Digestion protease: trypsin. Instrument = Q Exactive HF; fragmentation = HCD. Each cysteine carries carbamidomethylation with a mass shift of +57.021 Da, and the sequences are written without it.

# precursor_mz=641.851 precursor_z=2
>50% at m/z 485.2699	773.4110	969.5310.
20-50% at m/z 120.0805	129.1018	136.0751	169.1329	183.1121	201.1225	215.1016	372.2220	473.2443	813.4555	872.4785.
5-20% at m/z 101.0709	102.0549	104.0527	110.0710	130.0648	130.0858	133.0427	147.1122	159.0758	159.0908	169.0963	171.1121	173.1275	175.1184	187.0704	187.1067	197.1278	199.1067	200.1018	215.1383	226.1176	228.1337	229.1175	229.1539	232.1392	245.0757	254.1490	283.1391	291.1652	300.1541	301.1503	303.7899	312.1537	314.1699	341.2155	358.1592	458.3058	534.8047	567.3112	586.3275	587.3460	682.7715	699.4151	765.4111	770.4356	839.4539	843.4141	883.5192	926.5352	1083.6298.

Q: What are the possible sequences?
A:
- VDVPVGEELLGR | firm, 99%

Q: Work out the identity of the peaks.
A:
175.1184  y1
232.1392  y2
458.3058  y4
587.3460  y5
773.4110  y7
872.4785  y8
969.5310  y9
485.2699  y9²⁺
534.8047  y10²⁺
215.1016  b2
314.1699  b3
567.3112  b6
187.1067  a2
254.1490  PVG internal
312.1537  DVP internal
102.0549  immonium E

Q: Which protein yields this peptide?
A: ATP synthase subunit alpha (LOC116299282, A0A6P8ICY6, Actinia tenebrosa), residues 140 to 151.

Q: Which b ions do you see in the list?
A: b2, b3 and b6.

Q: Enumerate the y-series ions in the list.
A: y1, y2, y4, y5, y7, y8, y9 and y10.

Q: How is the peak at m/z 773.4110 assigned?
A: At m/z 773.4110: y7, corresponding to the last 7 residues (GEELLGR), charge 1+.